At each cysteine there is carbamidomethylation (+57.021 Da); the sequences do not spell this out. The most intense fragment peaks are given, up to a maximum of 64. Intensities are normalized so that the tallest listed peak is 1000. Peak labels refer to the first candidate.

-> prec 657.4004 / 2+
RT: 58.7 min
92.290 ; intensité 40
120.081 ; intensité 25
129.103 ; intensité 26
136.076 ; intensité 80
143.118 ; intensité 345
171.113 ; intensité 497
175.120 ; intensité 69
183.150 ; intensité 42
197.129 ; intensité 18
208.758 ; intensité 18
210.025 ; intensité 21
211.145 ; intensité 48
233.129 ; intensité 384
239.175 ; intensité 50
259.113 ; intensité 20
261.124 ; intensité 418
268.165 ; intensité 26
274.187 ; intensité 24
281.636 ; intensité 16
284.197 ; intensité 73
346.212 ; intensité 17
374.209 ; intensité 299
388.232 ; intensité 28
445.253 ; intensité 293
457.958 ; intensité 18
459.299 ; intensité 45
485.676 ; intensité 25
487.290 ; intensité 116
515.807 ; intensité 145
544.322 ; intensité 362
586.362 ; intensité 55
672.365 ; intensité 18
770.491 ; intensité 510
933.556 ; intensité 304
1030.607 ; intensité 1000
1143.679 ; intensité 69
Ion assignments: 1030.607 -> y9, 770.491 -> b7, 171.113 -> b2, 261.124 -> internal-PY, 233.129 -> internal-PY-CO, 143.118 -> a2, 933.556 -> y8, 374.209 -> internal-LPY, 445.253 -> y4, 515.807 -> y9²⁺, 487.290 -> internal-LPYL, 136.076 -> imm Y, 284.197 -> b3, 1143.679 -> y10, 175.120 -> y1, 586.362 -> internal-PYLLV, 211.145 -> internal-LP, 183.150 -> internal-LP-CO, 388.232 -> y3, 274.187 -> y2
Suggested sequence: AVLPYLLVGNVR, probability 0.99
Calculated mass: 1312.7867 Da; Share of listed intensity explained: 87%; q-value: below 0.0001; Protein match: DUF410 domain-containing protein (FUG_LOCUS122042, A0A2H3HJF5); Position in protein: 183-194; Species: Gibberella zeae; Neutral mass: 1312.786 Da; Order taken from the database: A1-V2, Y5-L7

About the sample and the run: Sample origin: Fusarium graminearum. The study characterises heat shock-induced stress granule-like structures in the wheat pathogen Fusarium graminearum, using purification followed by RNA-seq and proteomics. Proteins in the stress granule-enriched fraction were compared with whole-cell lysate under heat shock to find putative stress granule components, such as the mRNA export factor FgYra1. Sample conditions: extract: stress granule-enriched fraction. enzyme=trypsin. Source instrument: Q Exactive.